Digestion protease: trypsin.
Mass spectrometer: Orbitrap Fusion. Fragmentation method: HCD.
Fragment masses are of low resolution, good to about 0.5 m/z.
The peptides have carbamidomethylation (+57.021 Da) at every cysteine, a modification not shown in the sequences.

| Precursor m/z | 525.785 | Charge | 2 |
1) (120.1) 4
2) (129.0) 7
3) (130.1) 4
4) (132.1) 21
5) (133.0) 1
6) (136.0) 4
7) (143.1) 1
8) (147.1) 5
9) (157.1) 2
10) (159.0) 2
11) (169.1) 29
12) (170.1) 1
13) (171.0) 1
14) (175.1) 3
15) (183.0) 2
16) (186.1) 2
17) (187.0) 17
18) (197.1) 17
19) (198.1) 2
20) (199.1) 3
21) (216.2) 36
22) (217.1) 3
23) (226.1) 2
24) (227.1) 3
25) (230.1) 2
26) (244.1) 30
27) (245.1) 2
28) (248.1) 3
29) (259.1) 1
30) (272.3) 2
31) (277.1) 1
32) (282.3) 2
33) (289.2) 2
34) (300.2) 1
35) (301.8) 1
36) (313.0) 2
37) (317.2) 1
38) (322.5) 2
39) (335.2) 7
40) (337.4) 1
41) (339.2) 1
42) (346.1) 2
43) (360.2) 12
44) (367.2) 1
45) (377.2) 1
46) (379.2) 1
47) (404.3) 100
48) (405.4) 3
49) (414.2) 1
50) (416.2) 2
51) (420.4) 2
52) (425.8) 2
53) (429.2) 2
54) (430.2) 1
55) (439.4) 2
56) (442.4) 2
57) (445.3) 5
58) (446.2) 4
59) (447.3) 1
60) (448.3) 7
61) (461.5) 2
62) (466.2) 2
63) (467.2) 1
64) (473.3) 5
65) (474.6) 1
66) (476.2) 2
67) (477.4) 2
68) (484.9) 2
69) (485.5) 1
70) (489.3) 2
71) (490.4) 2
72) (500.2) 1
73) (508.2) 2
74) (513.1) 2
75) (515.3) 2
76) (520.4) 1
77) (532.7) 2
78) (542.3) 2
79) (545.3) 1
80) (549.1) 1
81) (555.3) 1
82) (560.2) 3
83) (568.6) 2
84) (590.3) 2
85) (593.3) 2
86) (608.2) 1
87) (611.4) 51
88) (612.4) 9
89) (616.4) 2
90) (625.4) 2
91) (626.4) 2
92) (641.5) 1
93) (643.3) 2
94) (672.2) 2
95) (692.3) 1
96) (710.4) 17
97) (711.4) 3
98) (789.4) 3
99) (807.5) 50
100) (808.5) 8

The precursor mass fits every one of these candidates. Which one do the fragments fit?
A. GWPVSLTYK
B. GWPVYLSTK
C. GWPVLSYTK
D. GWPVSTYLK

The answer is B.

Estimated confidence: 0.99
Labelled peaks:
147.1,y1
248.1,y2
335.2,y3
448.3,y4
611.4,y5
710.4,y6
807.5,y7
404.3,y7 2+
244.1,b2
129.0,y1-H2O
593.3,y5-H2O
789.4,y7-H2O
226.1,b2-H2O
216.2,a2
136.0,immonium Y
159.0,immonium W
612.4,y5 M+1
711.4,y6 M+1
808.5,y7 M+1